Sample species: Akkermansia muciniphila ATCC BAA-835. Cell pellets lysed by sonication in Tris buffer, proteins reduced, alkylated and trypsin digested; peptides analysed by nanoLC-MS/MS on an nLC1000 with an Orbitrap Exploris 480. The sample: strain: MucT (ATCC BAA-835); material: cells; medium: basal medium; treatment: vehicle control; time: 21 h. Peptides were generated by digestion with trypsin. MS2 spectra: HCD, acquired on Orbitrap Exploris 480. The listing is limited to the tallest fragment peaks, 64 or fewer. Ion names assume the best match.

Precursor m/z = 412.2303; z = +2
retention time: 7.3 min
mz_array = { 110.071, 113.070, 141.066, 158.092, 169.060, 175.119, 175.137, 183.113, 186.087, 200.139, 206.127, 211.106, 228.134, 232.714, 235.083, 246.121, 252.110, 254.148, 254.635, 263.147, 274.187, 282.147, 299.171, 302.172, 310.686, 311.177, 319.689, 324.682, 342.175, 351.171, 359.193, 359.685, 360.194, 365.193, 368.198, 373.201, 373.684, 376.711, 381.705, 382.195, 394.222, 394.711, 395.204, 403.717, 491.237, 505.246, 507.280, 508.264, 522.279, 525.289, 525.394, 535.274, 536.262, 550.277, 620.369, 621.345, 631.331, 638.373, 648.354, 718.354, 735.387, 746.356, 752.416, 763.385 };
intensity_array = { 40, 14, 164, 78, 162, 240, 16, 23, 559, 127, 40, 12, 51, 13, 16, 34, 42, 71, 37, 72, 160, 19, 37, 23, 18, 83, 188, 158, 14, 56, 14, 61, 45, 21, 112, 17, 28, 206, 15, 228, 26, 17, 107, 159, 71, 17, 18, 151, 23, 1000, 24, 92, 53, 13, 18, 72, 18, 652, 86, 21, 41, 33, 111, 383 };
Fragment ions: 110.07 is H immonium, 158.09 is a2, 169.06 is b2-NH3, 175.12 is y1, 186.09 is b2, 200.14 is internal NI-CO, 228.13 is internal NI, 252.11 is internal NH, 254.64 is y4-NH3^2, 263.15 is y4^2, 274.19 is y2, 282.15 is b3-NH3, 299.17 is b3, 311.18 is y5-NH3^2, 319.69 is y5^2, 342.18 is internal NIN, 365.19 is internal INH, 368.20 is y6-NH3^2, 376.71 is y6^2, 394.22 is y3-NH3, 395.20 is b4-H2O, 403.72 is precursor-NH3^2, 507.28 is y4-H2O, 508.26 is y4-NH3, 522.28 is a5, 525.29 is y4, 550.28 is b5, 621.35 is y5-NH3, 631.33 is b6-H2O, 638.37 is y5, 735.39 is y6-NH3, 752.42 is y6
ID: ANINHVR 99%
Calculated monoisotopic mass: 822.4460 Da; Precursor error: +0.0 ppm; Matched intensity: 71%; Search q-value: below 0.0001; Taxon: Akkermansia muciniphila; Residues whose order the peaks leave open: N4-H5